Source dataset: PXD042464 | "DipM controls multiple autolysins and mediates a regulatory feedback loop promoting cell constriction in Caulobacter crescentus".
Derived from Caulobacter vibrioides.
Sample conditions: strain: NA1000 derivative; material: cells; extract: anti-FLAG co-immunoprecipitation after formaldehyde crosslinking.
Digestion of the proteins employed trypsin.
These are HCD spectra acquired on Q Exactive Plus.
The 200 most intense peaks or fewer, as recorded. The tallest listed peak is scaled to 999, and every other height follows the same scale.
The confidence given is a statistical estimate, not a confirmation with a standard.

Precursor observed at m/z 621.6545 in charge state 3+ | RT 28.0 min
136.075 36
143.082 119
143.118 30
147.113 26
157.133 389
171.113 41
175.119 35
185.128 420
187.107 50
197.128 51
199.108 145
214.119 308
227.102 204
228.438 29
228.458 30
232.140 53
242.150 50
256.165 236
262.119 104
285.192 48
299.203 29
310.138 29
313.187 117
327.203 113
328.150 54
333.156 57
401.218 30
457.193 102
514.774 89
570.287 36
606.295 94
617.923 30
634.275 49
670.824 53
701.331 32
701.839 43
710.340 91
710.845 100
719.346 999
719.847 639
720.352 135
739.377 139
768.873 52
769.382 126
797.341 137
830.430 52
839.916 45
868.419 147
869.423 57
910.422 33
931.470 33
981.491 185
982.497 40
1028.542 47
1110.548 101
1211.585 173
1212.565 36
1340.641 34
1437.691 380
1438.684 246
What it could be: {"IAAAVPETEIEGERYSK": "near certain, 99%"}
Elemental formula: C81H131N21O29
Precursor mass error: -0.3 ppm
Explained intensity: 84%
Cleavages seen: 12 of 16
Protein: Aldo/keto reductase family protein (CCNA_03097, A0A0H3CCD3)
Protein positions: 309-325
Measured neutral mass: 1861.942 Da
Order not fixed by the main ion series: I1-A2, G12-R14, Y15-S16
Labelled peaks: Imm-Y 136.075 | int. AA 143.082 | int. AV-28 143.118 | y1 147.113 | a2 157.133 | int. AV 171.113 | b2 185.128 | int. VP 197.128 | y3^2 199.108 | int. AAA 214.119 | int. PE 227.102 | int. AAV 242.150 | b3 256.165 | int. PET-18 310.138 | int. AAAV 313.187 | b4 327.203 | int. PET 328.150 | int. PETE 457.193 | y10^2 606.295 | y11^2 670.824 | y12-18^2 710.340 | y12-17^2 710.845 | y12^2 719.346 | y12^2 13C 719.847 | y12^2 13C2 720.352 | y6 739.377 | y13^2 768.873 | y15^2 839.916 | y7 868.419 | y7 13C 869.423 | y8 981.491 | y8 13C 982.497 | y9 1110.548 | y10 1211.585 | y11 1340.641 | y12 1437.691 | y12 13C 1438.684
Likely also present: FNALYADTDGR, 2+, precursor 621.79. Ions: y1 175.119 | y2 232.140 | b2 262.119 | b3 333.156 | y6 634.275 | y7 797.341 | y8 910.422